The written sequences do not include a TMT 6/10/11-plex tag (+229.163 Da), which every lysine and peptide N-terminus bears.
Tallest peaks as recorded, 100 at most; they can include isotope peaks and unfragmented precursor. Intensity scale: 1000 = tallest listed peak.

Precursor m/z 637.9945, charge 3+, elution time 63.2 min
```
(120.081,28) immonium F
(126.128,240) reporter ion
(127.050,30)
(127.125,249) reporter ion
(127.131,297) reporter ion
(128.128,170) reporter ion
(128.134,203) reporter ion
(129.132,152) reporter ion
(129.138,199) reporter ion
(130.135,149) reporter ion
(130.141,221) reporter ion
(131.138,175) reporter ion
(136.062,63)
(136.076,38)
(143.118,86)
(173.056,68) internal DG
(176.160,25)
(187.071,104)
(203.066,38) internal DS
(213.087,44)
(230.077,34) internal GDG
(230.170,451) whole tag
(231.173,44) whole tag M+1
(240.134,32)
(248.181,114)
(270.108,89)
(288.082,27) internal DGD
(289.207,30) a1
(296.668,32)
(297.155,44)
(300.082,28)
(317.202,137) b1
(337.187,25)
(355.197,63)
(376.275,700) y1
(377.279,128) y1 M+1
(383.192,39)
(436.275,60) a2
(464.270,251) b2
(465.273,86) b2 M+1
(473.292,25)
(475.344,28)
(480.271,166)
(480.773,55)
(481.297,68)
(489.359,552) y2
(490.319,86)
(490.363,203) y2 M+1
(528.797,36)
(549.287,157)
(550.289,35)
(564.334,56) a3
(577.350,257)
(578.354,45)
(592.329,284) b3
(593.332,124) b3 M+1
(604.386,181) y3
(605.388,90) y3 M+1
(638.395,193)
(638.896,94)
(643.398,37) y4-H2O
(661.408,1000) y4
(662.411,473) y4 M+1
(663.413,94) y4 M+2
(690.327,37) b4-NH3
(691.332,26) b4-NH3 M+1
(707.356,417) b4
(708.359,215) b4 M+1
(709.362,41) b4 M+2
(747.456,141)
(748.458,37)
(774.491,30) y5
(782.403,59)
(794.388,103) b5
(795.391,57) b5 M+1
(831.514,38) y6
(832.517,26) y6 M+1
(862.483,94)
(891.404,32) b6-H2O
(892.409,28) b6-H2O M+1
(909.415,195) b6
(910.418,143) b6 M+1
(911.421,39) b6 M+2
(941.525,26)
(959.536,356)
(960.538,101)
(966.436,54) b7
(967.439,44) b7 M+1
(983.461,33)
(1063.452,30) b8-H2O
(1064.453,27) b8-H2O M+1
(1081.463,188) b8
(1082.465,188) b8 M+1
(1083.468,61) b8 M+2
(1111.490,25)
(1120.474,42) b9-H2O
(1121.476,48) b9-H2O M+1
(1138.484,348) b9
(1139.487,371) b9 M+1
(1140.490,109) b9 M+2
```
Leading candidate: SFQDSDGDGIGDLK
Match confidence: very high, 99%
Intensity explained: 77%
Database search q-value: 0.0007
Measured neutral mass: 1910.962 Da

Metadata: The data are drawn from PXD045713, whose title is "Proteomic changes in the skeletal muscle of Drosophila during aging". The sample was obtained from Drosophila melanogaster. Sample conditions: run type: fraction series; strain: w1118; material: thorax (skeletal muscle), male; mixed conditions: age 1 week and 8 weeks; fraction: 8. Cleaved with trypsin. MS/MS on Orbitrap Fusion, fragmentation by HCD.